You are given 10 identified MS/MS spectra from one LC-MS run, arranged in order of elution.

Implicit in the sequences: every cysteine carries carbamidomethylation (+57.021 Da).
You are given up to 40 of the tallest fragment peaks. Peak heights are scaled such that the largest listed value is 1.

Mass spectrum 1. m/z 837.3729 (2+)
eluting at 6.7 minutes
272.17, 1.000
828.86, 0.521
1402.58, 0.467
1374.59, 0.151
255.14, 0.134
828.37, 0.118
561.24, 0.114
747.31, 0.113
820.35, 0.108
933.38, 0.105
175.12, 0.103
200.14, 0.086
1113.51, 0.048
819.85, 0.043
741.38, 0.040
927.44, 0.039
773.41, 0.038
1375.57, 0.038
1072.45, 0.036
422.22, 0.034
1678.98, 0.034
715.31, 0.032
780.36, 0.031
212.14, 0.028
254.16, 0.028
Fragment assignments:
y2 272.17
prec-NH3^2 828.86
b12 1402.58
a12 1374.59
y2-NH3 255.14
prec-H2O^2 828.37
y4 561.24
y6 747.31
y8 933.38
y1 175.12
a2 200.14
b10 1113.51
b6 741.38
b8 927.44
y9-NH3 1072.45
b4 422.22
y12-NH3^2 715.31
y13^2 780.36
y2-H2O 254.16
Leading candidate: NLGHYRGEGECEPR - 99%
PTMs: only the fixed ones | Chemical formula: C68H104N24O24S | Matched intensity: 92% | Cleavages seen: 7 of 13 | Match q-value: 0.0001 | Species: Myxococcus xanthus | Order taken from the database: L2-H4, Y5-R6, G7-E8, G9-E10, C11-E12

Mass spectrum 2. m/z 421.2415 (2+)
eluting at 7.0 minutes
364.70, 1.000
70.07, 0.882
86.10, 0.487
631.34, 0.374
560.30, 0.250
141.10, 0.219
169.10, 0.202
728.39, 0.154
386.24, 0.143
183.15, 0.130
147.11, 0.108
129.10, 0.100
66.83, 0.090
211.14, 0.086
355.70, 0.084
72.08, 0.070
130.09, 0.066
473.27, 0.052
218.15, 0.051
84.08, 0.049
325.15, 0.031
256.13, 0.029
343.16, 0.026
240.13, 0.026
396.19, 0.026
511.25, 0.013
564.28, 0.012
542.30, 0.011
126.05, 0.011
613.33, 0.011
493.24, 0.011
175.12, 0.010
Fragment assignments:
y8^2 364.70
imm P 70.07
imm L/I 86.10
y7 631.34
y6 560.30
int(PA-CO) 141.10
int(PA) 169.10
y8 728.39
y4 386.24
a2 183.15
y1 147.11
y1-H2O 129.10
b2 211.14
y8-H2O^2 355.70
y1-NH3 130.09
y5 473.27
y2 218.15
imm K-NH3 84.08
int(PAS) 256.13
int(PASS) 343.16
int(PAA) 240.13
int(PASSPA) 511.25
y7-H2O 613.33
Leading candidate: LPASSPAAK - 99%
PTMs: none | Chemical formula: C37H64N10O12 | Matched intensity: 94% | Cleavages seen: 7 of 8 | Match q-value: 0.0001 | Species: Myxococcus xanthus | Order taken from the database: P6-A7

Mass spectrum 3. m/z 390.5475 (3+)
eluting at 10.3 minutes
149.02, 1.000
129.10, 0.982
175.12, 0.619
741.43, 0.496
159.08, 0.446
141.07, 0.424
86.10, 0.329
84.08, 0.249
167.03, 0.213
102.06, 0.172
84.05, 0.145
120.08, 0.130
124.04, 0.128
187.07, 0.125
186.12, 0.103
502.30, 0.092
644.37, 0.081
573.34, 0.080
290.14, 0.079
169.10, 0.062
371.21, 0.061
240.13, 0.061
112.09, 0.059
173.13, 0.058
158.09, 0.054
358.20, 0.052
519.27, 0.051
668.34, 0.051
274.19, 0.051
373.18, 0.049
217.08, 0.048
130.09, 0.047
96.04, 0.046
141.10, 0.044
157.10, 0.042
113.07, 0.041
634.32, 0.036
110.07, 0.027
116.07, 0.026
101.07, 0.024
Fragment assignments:
y1 175.12
y7 741.43
a2 159.08
imm L/I 86.10
imm K-NH3 84.08
imm E 102.06
imm E-H2O 84.05
b2 187.07
y4 502.30
y6 644.37
y5 573.34
y2 290.14
y7^2 371.21
int(PAA) 240.13
imm R-NH3 112.09
y1-NH3 158.09
b8 668.34
Leading candidate: GEGGKPAALVDR - 99%
PTMs: none | Chemical formula: C49H84N16O17 | Matched intensity: 46% | Cleavages seen: 7 of 11 | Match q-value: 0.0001 | Species: Myxococcus xanthus | Order taken from the database: G1-E2, G3-K5, L9-V10

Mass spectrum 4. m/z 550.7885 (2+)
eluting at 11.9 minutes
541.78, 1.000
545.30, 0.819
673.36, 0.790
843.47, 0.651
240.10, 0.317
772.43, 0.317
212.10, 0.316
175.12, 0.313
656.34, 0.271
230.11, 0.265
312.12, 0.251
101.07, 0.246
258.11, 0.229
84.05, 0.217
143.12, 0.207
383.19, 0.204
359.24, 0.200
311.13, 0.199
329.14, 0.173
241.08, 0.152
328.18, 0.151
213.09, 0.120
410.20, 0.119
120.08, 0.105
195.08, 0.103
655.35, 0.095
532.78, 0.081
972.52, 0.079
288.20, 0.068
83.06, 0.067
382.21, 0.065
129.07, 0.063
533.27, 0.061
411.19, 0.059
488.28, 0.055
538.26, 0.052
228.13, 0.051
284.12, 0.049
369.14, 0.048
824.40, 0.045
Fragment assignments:
prec-H2O^2 541.78
y5 545.30
y6 673.36
y8 843.47
b2-H2O 240.10
y7 772.43
y1 175.12
y6-NH3 656.34
a2 230.11
b3-NH3 312.12
a1 101.07
b2 258.11
imm E-H2O 84.05
y3 359.24
b3-H2O 311.13
b3 329.14
b2-NH3 241.08
y6-H2O^2 328.18
b4-H2O 410.20
y6-H2O 655.35
y9 972.52
y2 288.20
b4-NH3 411.19
y4 488.28
b5-H2O 538.26
int(VQ) 228.13
Leading candidate: QEAVQGEALR - 99%
PTMs: none | Chemical formula: C45H77N15O17 | Matched intensity: 82% | Cleavages seen: 9 of 9 | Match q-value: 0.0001 | Species: Myxococcus xanthus | Order taken from the database: none

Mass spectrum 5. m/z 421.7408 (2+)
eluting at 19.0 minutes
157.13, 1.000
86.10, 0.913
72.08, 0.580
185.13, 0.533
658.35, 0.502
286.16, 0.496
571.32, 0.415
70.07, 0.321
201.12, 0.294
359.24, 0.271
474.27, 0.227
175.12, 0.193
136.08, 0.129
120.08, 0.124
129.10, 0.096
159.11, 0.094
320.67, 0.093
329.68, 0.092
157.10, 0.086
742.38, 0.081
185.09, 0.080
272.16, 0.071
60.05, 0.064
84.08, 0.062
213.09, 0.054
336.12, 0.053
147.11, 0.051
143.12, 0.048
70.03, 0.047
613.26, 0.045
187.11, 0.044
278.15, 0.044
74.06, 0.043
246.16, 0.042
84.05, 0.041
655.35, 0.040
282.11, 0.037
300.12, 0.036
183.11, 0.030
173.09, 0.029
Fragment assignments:
a2 157.13
imm L/I 86.10
b2 185.13
y6 658.35
y5^2 286.16
y5 571.32
imm P 70.07
int(LS) 201.12
y3 359.24
y4 474.27
y1 175.12
y6-H2O^2 320.67
y6^2 329.68
int(SP-CO) 157.10
int(SP) 185.09
b3 272.16
imm S 60.05
int(PD) 213.09
y2 246.16
int(SPD-H2O) 282.11
int(SPD) 300.12
int(LS-H2O) 183.11
Leading candidate: ALSPDLAR - 99%
PTMs: none | Chemical formula: C36H63N11O12 | Matched intensity: 78% | Cleavages seen: 6 of 7 | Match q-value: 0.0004 | Species: Myxococcus xanthus | Order taken from the database: A1-L2

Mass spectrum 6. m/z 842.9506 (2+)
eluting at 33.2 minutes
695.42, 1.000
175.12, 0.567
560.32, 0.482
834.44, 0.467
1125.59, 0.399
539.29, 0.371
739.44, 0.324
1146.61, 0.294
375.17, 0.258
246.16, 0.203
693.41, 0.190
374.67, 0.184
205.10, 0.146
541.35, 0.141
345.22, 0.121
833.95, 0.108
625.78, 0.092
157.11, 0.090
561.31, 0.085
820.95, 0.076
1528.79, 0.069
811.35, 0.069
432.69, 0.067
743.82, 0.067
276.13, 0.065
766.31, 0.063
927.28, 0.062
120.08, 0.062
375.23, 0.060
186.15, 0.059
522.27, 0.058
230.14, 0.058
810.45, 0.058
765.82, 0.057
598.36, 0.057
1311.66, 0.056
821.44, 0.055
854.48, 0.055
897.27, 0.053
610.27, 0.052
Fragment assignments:
y1 175.12
y5 560.32
prec-NH3^2 834.44
b11 1125.59
b5 539.29
y11 1146.61
prec-H2O^2 833.95
y1-H2O 157.11
y15 1528.79
y3 375.23
b5-NH3 522.27
Leading candidate: RGPIDTGSLLDANTVR - 90%
PTMs: none | Chemical formula: C70H121N23O25 | Matched intensity: 44% | Cleavages seen: 5 of 15 | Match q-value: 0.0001 | Species: Myxococcus xanthus | Order taken from the database: G2-D5, T6-D11, A12-N13, T14-V15

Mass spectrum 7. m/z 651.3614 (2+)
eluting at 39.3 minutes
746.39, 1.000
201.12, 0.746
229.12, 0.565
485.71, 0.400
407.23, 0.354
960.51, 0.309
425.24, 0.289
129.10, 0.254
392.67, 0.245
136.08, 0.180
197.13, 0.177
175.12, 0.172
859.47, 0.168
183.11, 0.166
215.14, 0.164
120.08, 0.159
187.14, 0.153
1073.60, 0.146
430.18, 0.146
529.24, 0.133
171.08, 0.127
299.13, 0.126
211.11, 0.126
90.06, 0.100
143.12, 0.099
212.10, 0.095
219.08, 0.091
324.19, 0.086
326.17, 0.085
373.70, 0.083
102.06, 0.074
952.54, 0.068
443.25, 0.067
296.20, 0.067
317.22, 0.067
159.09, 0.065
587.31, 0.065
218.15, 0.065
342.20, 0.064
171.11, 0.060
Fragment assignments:
y7 746.39
a2 201.12
b2 229.12
y9 960.51
b4-H2O 425.24
y1-H2O 129.10
int(IT-H2O) 197.13
y8 859.47
int(IT) 215.14
int(IT-CO) 187.14
y10 1073.60
int(PNSM) 430.18
int(PNSMV) 529.24
int(PNS) 299.13
b2-H2O 211.11
int(VA-CO) 143.12
int(PN) 212.10
int(SM) 219.08
b3-H2O 324.19
y7^2 373.70
a1 102.06
b4 443.25
y3 317.22
y2 218.15
b3 342.20
int(VA) 171.11
Leading candidate: EVITLPNSMVAK - 99%
PTMs: none | Chemical formula: C57H100N14O18S | Matched intensity: 70% | Cleavages seen: 6 of 11 | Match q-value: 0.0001 | Species: Myxococcus xanthus | Order taken from the database: E1-V2, P6-M9, A11-K12

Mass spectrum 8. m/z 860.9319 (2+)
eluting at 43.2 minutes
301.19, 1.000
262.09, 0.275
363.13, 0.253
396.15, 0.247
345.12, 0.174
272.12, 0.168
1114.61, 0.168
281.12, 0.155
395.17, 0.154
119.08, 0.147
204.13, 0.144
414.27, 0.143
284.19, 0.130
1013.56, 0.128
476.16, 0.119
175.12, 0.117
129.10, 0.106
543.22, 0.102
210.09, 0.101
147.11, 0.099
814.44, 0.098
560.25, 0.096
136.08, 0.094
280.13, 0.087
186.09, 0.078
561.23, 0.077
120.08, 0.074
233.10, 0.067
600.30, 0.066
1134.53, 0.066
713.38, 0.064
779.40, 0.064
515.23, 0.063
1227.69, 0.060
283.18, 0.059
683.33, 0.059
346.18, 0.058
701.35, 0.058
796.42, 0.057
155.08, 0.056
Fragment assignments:
y3 301.19
b2 262.09
b3 363.13
b3-H2O 345.12
y12 1114.61
y2 204.13
y4 414.27
y11 1013.56
b4-H2O 476.16
y1-H2O 129.10
y1 147.11
int(TM) 233.10
y13 1227.69
y3-H2O 283.18
int(TML) 346.18
int(PG) 155.08
Leading candidate: TCTMLTGATGELALPGK - 99%
PTMs: only the fixed ones | Chemical formula: C72H125N19O25S2 | Matched intensity: 55% | Cleavages seen: 9 of 16 | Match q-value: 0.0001 | Species: Myxococcus xanthus | Order taken from the database: T1-C2, G7-A13

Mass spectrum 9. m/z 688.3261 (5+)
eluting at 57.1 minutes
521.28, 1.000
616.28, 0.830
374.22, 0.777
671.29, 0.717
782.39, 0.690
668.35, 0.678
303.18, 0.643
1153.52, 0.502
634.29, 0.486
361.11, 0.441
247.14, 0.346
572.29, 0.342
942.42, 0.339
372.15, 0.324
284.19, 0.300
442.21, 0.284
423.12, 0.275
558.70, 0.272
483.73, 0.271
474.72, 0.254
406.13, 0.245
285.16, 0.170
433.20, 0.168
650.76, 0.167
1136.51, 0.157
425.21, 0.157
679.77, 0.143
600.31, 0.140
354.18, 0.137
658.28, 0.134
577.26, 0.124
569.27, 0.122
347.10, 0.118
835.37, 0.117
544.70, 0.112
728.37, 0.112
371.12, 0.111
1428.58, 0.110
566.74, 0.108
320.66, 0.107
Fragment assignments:
y5 521.28
y4 374.22
y7 782.39
y6 668.35
y3 303.18
y10 1153.52
b2 247.14
y8 942.42
int(GVQ) 285.16
int(PQGAA) 425.21
b6 600.31
int(PQGA) 354.18
int(PTIADC) 658.28
y10^2 577.26
int(ADC) 347.10
b8 728.37
y12 1428.58
Leading candidate: FVPQGAAGWNTTLGVQPTIADCPNCNFFAGAR - 90%
PTMs: only the fixed ones | Chemical formula: C152H225N43O45S2 | Matched intensity: 49% | Cleavages seen: 11 of 31 | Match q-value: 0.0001 | Species: Myxococcus xanthus | Order taken from the database: F1-V2, P3-A6, A7-G8, W9-A20, D21-C22, P23-N24, G30-R32

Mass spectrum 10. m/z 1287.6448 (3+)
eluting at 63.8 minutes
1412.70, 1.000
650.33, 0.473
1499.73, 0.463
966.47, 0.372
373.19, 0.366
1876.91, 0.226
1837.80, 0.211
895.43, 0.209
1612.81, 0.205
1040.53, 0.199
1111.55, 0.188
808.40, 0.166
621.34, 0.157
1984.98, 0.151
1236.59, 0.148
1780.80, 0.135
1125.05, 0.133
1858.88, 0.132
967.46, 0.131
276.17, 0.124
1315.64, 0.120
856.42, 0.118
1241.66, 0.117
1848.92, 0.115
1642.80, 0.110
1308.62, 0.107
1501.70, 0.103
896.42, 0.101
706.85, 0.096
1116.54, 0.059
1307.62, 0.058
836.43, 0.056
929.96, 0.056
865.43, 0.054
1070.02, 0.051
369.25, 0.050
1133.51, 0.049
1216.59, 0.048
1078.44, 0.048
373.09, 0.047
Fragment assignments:
y13 1412.70
y14 1499.73
y8-NH3 966.47
int(PFQ) 373.19
b19 1876.91
y15 1612.81
y9 1040.53
y10 1111.55
y5 621.34
y18 1984.98
b22^2 1125.05
y12 1315.64
b18-H2O^2 856.42
b12 1241.66
a19 1848.92
b17 1642.80
y13^2 706.85
b22-NH3^2 1116.54
y7 836.43
b19-H2O^2 929.96
b18^2 865.43
b4 369.25
b24-NH3^2 1216.59
Leading candidate: IAALLDEGHAHLGSAGESFPFQLSPGFAGFNTPTTFR - 90%
PTMs: none | Chemical formula: C177H258N46O52 | Matched intensity: 66% | Cleavages seen: 13 of 36 | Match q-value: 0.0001 | Species: Myxococcus xanthus | Order taken from the database: I1-L4, L5-L12, G13-E17, P20-Q22, G26-F27, G29-F30, N31-T32, P33-R37

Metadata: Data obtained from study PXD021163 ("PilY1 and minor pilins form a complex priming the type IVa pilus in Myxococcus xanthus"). Source species: Myxococcus xanthus DK 1622. Cells lysed in 2% SLS at 95 °C, reduced (TCEP), alkylated (iodoacetamide), acetone precipitated, trypsin digested, C18 desalted; nanoLC C18 120 min gradient on Q Exactive Plus, data-dependent MS/MS, label-free quantification (iBAQ). Conditions of this sample: strain: DK1622 derivative. Proteins were subjected to digestion with trypsin.